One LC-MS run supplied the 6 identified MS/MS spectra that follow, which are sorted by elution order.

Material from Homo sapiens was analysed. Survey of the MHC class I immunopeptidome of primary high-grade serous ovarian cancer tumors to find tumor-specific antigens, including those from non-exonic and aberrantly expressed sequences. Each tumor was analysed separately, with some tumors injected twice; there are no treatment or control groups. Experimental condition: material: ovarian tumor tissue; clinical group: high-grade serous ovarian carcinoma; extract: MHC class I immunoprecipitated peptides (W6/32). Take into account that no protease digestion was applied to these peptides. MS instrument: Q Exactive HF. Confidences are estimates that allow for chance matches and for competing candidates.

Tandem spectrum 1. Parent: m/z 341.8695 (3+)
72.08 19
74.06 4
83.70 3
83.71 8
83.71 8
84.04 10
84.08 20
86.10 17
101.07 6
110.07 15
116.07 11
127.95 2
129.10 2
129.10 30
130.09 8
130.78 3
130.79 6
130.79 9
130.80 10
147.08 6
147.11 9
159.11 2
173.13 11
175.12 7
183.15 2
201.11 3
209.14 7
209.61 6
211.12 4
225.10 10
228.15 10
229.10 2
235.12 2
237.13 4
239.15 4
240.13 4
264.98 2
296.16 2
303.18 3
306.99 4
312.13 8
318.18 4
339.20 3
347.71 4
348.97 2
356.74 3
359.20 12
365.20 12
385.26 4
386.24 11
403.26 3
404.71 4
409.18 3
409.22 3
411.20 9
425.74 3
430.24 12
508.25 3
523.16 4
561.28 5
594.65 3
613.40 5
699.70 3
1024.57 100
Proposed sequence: SSHVPIQKK - 98%
Mods: none
Error: -0.6 ppm
Bonds covered: 5 of 8
Neutral mass: 1022.587 Da
Annotation:
- imm. V, 72.08
- y1^2, 74.06
- imm. Q-NH3, 84.04
- imm. K-NH3, 84.08
- imm. L/I, 86.10
- imm. Q, 101.07
- imm. H, 110.07
- y1-H2O, 129.10
- y1-NH3, 130.09
- a2, 147.08
- y1, 147.11
- b3, 312.13
- y3-H2O, 385.26
- y3-NH3, 386.24
- y3, 403.26
- b4, 411.20
- b8-H2O^2, 430.24
- b5, 508.25
- y5, 613.40

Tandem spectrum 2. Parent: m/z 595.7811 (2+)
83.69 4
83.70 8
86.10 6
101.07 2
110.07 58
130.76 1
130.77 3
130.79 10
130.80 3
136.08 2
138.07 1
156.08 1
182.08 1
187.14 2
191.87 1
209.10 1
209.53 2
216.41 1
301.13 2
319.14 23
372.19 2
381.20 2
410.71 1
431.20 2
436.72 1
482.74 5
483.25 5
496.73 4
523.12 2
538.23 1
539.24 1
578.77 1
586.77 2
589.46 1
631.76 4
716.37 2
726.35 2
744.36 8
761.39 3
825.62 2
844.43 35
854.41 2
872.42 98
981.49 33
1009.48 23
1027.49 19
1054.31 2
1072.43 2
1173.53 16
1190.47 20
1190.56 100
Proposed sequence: ITDRGGGSQHY - 90% / HSCFRIQHY - 5%
The evidence is split between these peptides.
Mods: none
Error: +0.0 ppm
Bonds covered: 5 of 10
Neutral mass: 1189.548 Da
Annotation for the first candidate:
- imm. L/I, 86.10
- imm. Q, 101.07
- imm. H, 110.07
- imm. Y, 136.08
- y1, 182.08
- a2, 187.14
- y2-H2O, 301.13
- y2, 319.14
- y8^2, 431.20
- b9^2, 436.72
- b10-NH3^2, 496.73
- y10^2, 539.24
- precursor-H2O^2, 586.77
- a8, 716.37
- b8-H2O, 726.35
- b8, 744.36
- a9, 844.43
- b9-H2O, 854.41
- b9, 872.42
- a10, 981.49
- b10, 1009.48
- precursor, 1190.56

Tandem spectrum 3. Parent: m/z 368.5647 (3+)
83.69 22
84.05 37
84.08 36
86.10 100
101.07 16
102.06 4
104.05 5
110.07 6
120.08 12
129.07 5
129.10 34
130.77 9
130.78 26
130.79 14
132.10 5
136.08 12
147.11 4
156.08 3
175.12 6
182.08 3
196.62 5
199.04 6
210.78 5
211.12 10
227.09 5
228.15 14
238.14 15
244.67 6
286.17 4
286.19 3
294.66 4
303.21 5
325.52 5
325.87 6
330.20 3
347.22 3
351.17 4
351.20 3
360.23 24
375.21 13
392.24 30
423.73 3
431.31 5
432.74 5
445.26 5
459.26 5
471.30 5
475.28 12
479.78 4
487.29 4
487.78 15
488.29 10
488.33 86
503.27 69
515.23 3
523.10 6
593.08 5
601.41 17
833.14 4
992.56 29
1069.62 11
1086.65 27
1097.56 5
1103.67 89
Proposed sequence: ARFQIGKRK - 99%
Mods: none
Error: -0.1 ppm
Bonds covered: 7 of 8
Neutral mass: 1102.672 Da
Annotation:
- imm. Q-NH3, 84.05
- imm. K-NH3, 84.08
- imm. L/I, 86.10
- imm. Q, 101.07
- imm. F, 120.08
- y1-H2O, 129.10
- y1, 147.11
- b2-NH3, 211.12
- b2, 228.15
- y4^2, 244.67
- y2-NH3, 286.19
- y2, 303.21
- a3, 347.22
- b3, 375.21
- y3, 431.31
- y4-NH3, 471.30
- a4, 475.28
- y4, 488.33
- b4, 503.27
- y5, 601.41
- precursor, 1103.67

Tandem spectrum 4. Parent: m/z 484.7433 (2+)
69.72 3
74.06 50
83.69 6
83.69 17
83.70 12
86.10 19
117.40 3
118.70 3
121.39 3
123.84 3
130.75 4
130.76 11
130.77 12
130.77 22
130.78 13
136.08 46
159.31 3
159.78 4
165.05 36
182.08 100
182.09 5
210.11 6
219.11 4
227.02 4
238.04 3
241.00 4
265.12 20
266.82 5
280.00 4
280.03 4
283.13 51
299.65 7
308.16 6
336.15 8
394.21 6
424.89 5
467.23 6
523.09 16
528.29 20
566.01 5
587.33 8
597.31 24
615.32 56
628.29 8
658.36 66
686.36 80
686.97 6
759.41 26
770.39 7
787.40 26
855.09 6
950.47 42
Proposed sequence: GRISNSATY - 99%
Mods: none
Error: -0.3 ppm
Bonds covered: 4 of 8
Neutral mass: 967.472 Da
Annotation:
- imm. T, 74.06
- imm. L/I, 86.10
- imm. Y, 136.08
- y1, 182.08
- y2-H2O, 265.12
- y2, 283.13
- b6-NH3^2, 299.65
- b6^2, 308.16
- y3-H2O, 336.15
- b8^2, 394.21
- b5, 528.29
- a6, 587.33
- b6-H2O, 597.31
- b6, 615.32
- a7, 658.36
- b7, 686.36
- a8, 759.41
- b8-NH3, 770.39
- b8, 787.40

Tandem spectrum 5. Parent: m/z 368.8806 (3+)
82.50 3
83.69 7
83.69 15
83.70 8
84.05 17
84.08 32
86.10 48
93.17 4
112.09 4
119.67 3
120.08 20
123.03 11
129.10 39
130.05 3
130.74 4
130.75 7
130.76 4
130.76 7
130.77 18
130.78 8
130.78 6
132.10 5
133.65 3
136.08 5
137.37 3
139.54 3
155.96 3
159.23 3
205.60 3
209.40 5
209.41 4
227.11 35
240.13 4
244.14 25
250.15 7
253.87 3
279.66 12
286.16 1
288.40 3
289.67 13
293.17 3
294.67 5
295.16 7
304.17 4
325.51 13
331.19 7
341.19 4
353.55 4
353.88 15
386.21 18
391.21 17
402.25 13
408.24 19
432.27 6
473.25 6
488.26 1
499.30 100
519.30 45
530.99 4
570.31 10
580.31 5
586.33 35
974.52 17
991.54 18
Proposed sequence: SRFKSPRNL - 99%
Mods: none
Error: -0.0 ppm
Bonds covered: 6 of 8
Neutral mass: 1103.620 Da
Annotation:
- imm. K-NH3, 84.08
- imm. L/I, 86.10
- imm. R-NH3, 112.09
- imm. F, 120.08
- y1, 132.10
- b2-NH3, 227.11
- b2, 244.14
- y4^2, 250.15
- b5-H2O^2, 294.67
- b5-NH3^2, 295.16
- int SPR, 341.19
- b3, 391.21
- y3, 402.25
- int RFK, 432.27
- y4, 499.30
- b4, 519.30
- y5, 586.33

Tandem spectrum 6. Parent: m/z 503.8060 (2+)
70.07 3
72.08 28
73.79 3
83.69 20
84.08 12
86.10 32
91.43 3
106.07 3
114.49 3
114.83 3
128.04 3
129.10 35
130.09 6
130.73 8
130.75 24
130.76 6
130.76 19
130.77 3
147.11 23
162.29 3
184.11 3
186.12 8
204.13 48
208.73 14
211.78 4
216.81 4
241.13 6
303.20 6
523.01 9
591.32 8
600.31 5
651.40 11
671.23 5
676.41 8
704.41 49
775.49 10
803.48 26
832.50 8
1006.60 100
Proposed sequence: TRVFSLVGK - 99%
Mods: none
Error: +0.3 ppm
Bonds covered: 4 of 8
Neutral mass: 1005.597 Da
Annotation:
- imm. V, 72.08
- imm. K-NH3, 84.08
- imm. L/I, 86.10
- y1-H2O, 129.10
- y1-NH3, 130.09
- y1, 147.11
- y2-H2O, 186.12
- y2, 204.13
- b2-NH3, 241.13
- y3, 303.20
- b5, 591.32
- a6, 676.41
- b6, 704.41
- a7, 775.49
- b7, 803.48
- precursor, 1006.60